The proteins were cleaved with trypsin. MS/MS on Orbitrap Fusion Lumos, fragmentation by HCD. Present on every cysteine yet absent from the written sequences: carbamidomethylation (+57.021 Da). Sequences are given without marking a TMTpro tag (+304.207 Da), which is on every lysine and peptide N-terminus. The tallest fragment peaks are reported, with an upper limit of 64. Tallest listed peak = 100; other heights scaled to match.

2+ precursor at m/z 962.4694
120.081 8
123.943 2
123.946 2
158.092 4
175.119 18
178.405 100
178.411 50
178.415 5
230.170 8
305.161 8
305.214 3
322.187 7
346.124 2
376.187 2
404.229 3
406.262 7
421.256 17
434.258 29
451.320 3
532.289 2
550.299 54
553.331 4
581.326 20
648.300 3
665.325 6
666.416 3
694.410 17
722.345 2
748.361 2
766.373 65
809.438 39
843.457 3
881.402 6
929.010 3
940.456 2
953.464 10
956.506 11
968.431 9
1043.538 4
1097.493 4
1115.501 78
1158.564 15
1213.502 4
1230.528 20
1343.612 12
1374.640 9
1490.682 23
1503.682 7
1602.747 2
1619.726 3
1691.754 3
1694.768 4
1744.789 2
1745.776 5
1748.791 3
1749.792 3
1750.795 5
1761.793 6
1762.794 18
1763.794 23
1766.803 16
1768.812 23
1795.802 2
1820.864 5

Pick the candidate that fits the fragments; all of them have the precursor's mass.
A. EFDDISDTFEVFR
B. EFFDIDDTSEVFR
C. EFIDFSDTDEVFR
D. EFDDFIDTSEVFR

C fits best.

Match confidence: very high
Identified fragments: y1 at 175.119, y2 at 322.187, y3 at 421.256, y4 at 550.299, y5 at 665.325, y6 at 766.373, y7 at 881.402, y8 at 968.431, y9 at 1115.501, y10 at 1230.528, y11 at 1343.612, y12 at 1490.682, b1 at 434.258, b2 at 581.326, b3 at 694.410, b4 at 809.438, b5 at 956.506, b6 at 1043.538, b7 at 1158.564, b9 at 1374.640, b10 at 1503.682, b11 at 1602.747, y1-NH3 at 158.092, y2-NH3 at 305.161, y3-NH3 at 404.229, y4-H2O at 532.289, y5-NH3 at 648.300, y6-H2O at 748.361, y9-H2O at 1097.493, y10-NH3 at 1213.502, a1 at 406.262, a2 at 553.331, a3 at 666.416, precursor-H2O++ at 953.464, int. TDE at 346.124, int. FID at 376.187, Imm-F at 120.081, whole tag at 305.214